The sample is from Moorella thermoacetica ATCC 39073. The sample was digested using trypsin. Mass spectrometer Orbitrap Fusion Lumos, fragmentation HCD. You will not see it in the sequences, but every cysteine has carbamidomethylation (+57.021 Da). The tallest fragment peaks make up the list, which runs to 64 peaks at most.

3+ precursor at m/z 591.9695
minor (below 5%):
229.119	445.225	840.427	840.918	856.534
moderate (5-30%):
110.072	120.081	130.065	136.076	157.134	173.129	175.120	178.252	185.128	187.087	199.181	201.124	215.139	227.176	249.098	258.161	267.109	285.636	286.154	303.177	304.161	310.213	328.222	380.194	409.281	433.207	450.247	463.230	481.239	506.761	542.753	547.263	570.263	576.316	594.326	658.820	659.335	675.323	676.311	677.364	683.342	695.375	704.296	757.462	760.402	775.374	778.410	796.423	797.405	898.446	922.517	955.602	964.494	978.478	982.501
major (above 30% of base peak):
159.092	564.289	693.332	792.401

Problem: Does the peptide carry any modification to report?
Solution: Modifications to report: none.

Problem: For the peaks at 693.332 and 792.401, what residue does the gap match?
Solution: Gap 99.069: valine (V), residue mass 99.068.

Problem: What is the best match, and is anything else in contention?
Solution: EHITITTWVENFQR [0.99]

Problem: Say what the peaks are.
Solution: [(110.072, "imm. H"), (120.081, "imm. F"), (159.092, "imm. W"), (175.120, "y1"), (201.124, "VE-CO internal"), (215.139, "IT internal"), (229.119, "VE internal"), (249.098, "b2-H2O"), (267.109, "b2"), (286.154, "y2-NH3"), (303.177, "y2"), (310.213, "ITI-H2O internal"), (328.222, "ITI internal"), (380.194, "b3"), (450.247, "y3"), (463.230, "b4-H2O"), (481.239, "b4"), (547.263, "y4-NH3"), (564.289, "y4"), (576.316, "b5-H2O"), (594.326, "b5"), (675.323, "y5-H2O"), (676.311, "y5-NH3"), (677.364, "b6-H2O"), (693.332, "y5"), (695.375, "b6"), (775.374, "y6-NH3"), (778.410, "b7-H2O"), (792.401, "y6"), (796.423, "b7"), (964.494, "b8-H2O"), (978.478, "y7"), (982.501, "b8")]